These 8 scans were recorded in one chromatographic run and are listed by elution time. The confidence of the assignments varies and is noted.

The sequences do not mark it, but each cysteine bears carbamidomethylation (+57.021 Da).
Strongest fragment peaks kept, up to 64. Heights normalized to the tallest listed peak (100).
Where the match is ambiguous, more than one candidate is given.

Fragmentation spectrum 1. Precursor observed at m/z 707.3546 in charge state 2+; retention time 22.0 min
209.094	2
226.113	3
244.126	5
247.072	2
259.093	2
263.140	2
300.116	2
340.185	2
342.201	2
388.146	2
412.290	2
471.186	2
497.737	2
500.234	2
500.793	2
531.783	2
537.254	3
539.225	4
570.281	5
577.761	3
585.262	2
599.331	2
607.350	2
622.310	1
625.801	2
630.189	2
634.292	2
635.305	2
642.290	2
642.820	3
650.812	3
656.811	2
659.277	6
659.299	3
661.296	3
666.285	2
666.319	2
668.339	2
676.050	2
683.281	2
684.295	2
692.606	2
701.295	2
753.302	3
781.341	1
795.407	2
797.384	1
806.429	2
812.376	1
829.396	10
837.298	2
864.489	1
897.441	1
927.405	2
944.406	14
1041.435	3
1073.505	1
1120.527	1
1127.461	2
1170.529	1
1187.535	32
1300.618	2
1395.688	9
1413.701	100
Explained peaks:
ion	m/z
y5	659.277
y7 +GI	829.396
y8 +D	944.406
y10 +DK	1187.535
y11 +I	1300.618
y11++	650.812
b3 +LID	342.201
b11++	634.292
y10-H2O++	585.262
y11-NH3++	642.290
b10-H2O	1120.527
precursor	1413.701
Candidates:
* LIDKDGIHDMEK - 0.99
Error: -1.6 ppm
Bond coverage: 7 of 11
Order not fixed by the main ion series: G6-I7, H8-E11

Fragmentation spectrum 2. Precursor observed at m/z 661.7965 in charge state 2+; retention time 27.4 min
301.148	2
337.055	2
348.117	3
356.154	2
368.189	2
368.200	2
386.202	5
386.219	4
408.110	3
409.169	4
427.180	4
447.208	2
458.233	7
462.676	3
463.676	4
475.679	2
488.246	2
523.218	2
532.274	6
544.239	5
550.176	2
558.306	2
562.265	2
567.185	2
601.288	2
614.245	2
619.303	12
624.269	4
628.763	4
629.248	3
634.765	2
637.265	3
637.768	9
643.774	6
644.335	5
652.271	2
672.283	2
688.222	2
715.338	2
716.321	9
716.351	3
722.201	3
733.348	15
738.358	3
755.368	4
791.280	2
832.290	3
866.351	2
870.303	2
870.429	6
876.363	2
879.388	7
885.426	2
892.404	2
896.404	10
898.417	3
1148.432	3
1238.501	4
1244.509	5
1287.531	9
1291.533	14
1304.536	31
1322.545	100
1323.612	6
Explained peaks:
ion	m/z
y4	532.274
y5 +S	619.303
y6 +N	733.348
y7 +Y	896.404
b4	427.180
y3-NH3	386.202
y5-H2O	601.288
y5-H2O++	301.148
y6-H2O	715.338
y6-NH3	716.321
y7-NH3	879.388
b4-H2O	409.169
Candidates:
* [-17.0265]-QIDSYNSEQQK - 0.90
Error: -0.1 ppm
Bond coverage: 4 of 10
Order not fixed by the main ion series: Q1-S4, E8-K11

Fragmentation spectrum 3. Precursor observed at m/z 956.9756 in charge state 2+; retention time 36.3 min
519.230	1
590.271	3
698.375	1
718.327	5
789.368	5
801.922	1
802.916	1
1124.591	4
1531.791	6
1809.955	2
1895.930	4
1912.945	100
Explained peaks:
ion	m/z
y10	1124.591
y14	1531.791
y15++ +A	801.922
b4	519.230
b5 +A	590.271
b6 +Q	718.327
b7 +A	789.368
precursor	1912.945
Candidates:
* FYAHAQAPNQMAVSLHK - 0.90
Error: -2.5 ppm
Bond coverage: 6 of 16
Order not fixed by the main ion series: F1-Y2, P8-K17

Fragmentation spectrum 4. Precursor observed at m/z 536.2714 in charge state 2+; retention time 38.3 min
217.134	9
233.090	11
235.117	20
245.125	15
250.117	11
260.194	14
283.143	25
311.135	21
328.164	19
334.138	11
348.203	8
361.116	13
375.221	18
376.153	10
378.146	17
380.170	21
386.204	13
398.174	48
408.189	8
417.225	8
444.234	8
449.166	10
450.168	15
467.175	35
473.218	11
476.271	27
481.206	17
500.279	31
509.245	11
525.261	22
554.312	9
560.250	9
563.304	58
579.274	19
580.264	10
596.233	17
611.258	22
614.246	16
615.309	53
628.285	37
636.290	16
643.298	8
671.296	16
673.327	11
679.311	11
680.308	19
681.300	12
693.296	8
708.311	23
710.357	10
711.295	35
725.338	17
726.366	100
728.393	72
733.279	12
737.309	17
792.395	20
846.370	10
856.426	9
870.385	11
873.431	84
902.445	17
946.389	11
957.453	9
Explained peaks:
ion	m/z
y2 +IK	260.194
y3 +D	375.221
y4 +T	476.271
y5 +S	563.304
y6 +Y	726.366
y7 +F	873.431
b4	509.245
b3-H2O	328.164
b6-H2O	679.311
internal PFY	408.189
internal YSTD	467.175
internal PFYSTD	711.295
Candidates:
* TPFYSTDIK - 0.99
Error: -0.2 ppm
Bond coverage: 6 of 8
Order not fixed by the main ion series: T1-P2, I8-K9

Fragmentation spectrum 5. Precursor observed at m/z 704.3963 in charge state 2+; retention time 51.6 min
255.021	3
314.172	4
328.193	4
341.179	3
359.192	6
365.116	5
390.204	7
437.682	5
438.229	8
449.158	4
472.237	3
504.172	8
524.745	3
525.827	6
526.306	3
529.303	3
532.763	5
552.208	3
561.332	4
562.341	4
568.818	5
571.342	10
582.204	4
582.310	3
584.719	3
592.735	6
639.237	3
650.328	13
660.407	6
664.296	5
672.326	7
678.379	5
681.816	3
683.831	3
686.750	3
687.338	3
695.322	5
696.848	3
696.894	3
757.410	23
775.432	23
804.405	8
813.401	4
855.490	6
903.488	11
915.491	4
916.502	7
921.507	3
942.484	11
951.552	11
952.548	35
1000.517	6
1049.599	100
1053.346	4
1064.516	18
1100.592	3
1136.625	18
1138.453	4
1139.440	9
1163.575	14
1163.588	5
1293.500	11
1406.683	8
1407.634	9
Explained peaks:
ion	m/z
y3 +DQK	390.204
y8	855.490
y9 +P	952.548
y10 +P	1049.599
y11 +S	1136.625
y11++	568.818
b4	359.192
y4-NH3	472.237
b4-H2O	341.179
b5-H2O	438.229
internal VVD	314.172
Candidates:
* GTISPPGPLVVDQK - 0.90
Error: +0.8 ppm
Bond coverage: 5 of 13
Order not fixed by the main ion series: G1-I3, G7-V11, D12-K14

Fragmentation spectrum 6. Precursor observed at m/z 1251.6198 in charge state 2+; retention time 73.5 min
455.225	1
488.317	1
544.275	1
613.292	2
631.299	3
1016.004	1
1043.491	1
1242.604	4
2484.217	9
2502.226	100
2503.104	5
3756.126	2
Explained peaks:
ion	m/z
y4	488.317
b7	544.275
b8 +S	631.299
b12	1043.491
b6-H2O	455.225
b8-H2O	613.292
precursor-H2O++	1242.604
precursor	2502.226
Candidates:
* TAGGSVASPSDLDVTDIQDNALTVR - 0.60

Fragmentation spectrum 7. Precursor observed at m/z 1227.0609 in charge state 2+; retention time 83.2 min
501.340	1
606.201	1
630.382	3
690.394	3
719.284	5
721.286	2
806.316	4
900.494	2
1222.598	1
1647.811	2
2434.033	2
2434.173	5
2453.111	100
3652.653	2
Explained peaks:
ion	m/z
y4	501.340
y5 +E	630.382
y14	1647.811
b5	606.201
b6 +I	719.284
b7 +S	806.316
precursor	2453.111
Candidates:
* GCVCEISPCTGESCLIEILQK - 0.90
Error: -1.4 ppm
Bond coverage: 5 of 20
Order not fixed by the main ion series: G1-E5, P8-I16, I18-K21

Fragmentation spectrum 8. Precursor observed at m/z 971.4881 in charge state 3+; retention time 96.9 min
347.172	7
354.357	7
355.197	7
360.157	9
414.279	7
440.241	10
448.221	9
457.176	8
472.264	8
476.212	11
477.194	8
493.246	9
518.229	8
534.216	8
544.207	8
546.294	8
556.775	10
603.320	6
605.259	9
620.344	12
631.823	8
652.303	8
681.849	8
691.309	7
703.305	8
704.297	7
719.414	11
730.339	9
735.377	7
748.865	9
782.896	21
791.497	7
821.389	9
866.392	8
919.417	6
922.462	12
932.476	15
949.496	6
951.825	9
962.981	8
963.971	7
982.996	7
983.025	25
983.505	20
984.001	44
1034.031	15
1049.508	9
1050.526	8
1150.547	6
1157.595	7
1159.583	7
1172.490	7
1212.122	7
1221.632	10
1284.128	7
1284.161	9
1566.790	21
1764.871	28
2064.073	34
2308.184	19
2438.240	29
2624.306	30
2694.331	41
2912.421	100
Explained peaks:
ion	m/z
y5	620.344
y6 +V	719.414
y13++	681.849
y15++ +AM	782.896
y17 +LS	1764.871
y18++ +V	932.476
y19++ +T	982.996
y20 +V	2064.073
y22 +ML	2308.184
y26	2694.331
y27+++ +A	922.462
b4	347.172
b5 +E	476.212
b6 +E	605.259
b10	1049.508
y5-NH3	603.320
y9-NH3++	472.264
y11-NH3	1159.583
a5	448.221
Candidates:
* FAAGEEMLVTVLSAMGEESAVAVKPM[+15.9949]TK - 0.90
Error: +1.5 ppm
Bond coverage: 13 of 27
Order not fixed by the main ion series: A3-G4, M7-L8, L12-S13, A14-M15, G16-A22, K24-K28

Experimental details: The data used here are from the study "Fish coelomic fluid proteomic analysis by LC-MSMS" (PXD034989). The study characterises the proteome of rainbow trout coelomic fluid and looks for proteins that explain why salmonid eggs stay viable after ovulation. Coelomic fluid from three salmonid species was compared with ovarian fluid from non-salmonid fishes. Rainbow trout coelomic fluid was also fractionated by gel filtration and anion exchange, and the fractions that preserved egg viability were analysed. Digestion: trypsin. Analysis was carried out on timsTOF Pro.